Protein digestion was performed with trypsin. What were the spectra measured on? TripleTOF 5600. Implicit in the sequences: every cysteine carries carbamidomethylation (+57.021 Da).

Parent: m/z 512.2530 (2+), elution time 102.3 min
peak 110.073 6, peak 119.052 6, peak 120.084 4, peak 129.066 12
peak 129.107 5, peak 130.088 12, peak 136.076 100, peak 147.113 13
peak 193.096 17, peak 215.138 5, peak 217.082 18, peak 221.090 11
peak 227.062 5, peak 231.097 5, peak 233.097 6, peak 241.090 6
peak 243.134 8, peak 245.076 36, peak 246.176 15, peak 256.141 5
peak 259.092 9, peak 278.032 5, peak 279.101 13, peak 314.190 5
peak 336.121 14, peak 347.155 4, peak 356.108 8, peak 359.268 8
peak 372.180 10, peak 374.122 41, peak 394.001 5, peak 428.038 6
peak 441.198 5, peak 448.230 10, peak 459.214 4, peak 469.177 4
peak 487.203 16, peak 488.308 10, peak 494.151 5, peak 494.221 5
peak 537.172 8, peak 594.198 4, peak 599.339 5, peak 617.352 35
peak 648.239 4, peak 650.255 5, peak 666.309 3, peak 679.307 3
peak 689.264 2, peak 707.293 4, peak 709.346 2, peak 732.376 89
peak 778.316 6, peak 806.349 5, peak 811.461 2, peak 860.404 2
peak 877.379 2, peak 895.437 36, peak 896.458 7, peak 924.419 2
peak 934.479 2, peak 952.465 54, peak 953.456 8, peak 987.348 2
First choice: AGYDEELVK
Certainty: 99%
Modified residues: none
Monoisotopic mass: 1022.4920 Da
Explained intensity: 71%
Bonds covered: 8 of 8
Fragment ions: 136.076 is imm(Y) | 732.376 is y(6) | 952.465 is y(8) | 245.076 is DE internal | 895.437 is y(7) | 617.352 is y(5) | 217.082 is DE-CO internal | 193.096 is GY-CO internal | 487.203 is DEEL internal | 246.176 is y(2) | 336.121 is GYD internal | 147.113 is y(1) | 129.066 is b(2) | 130.088 is y(1)-NH3 | 221.090 is GY internal | 448.230 is y(7)++ | 488.308 is y(4) | 259.092 is EE internal | 359.268 is y(3) | 243.134 is EL internal | 778.316 is b(7) | 599.339 is y(5)-H2O | 231.097 is EE-CO internal | 215.138 is EL-CO internal | 877.379 is b(8)